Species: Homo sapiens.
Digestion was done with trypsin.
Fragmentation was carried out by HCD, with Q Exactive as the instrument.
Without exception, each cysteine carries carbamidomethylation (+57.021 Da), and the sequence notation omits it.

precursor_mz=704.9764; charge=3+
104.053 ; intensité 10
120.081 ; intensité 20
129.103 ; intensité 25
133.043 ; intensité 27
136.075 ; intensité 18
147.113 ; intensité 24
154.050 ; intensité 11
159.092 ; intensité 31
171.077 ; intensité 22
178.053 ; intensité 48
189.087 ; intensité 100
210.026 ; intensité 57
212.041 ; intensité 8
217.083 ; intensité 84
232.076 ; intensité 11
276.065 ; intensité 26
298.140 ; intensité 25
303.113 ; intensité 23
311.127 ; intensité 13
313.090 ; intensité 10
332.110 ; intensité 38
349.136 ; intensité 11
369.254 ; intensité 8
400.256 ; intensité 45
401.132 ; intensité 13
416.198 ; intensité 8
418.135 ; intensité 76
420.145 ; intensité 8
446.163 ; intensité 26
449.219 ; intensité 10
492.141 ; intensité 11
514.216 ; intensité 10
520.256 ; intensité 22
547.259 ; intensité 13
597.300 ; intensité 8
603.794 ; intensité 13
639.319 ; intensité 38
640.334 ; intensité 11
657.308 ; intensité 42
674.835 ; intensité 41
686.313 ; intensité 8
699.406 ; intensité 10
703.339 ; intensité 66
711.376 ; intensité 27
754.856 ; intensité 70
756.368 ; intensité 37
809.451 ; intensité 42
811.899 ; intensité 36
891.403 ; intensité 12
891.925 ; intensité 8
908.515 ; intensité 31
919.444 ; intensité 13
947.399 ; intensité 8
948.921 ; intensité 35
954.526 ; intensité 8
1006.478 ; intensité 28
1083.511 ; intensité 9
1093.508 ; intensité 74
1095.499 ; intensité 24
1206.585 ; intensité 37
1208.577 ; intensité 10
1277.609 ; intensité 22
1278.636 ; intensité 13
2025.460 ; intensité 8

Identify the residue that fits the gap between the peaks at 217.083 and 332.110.
The spacing comes out at 115.027. That corresponds to aspartate (D), residue mass 115.027.

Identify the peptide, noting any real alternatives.
SEDCLCAALSSYVHACAAK
Posterior probability: 0.99
Other possibilities: n/a

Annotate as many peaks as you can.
[(147.113, "y1"), (449.219, "y4"), (520.256, "y5"), (657.308, "y6"), (756.368, "y7"), (919.444, "y8"), (1006.478, "y9"), (1093.508, "y10"), (547.259, "y10^2"), (1206.585, "y11"), (603.794, "y11^2"), (1277.609, "y12"), (639.319, "y12^2"), (674.835, "y13^2"), (754.856, "y14^2"), (891.403, "y16^2"), (948.921, "y17^2"), (217.083, "b2"), (332.110, "b3"), (492.141, "b4"), (129.103, "y1-18"), (189.087, "a2"), (232.076, "internal-CA"), (276.065, "internal-DC"), (303.113, "internal-CAA"), (416.198, "internal-LCAA"), (133.043, "imm(C(cam))"), (136.075, "imm(Y)")]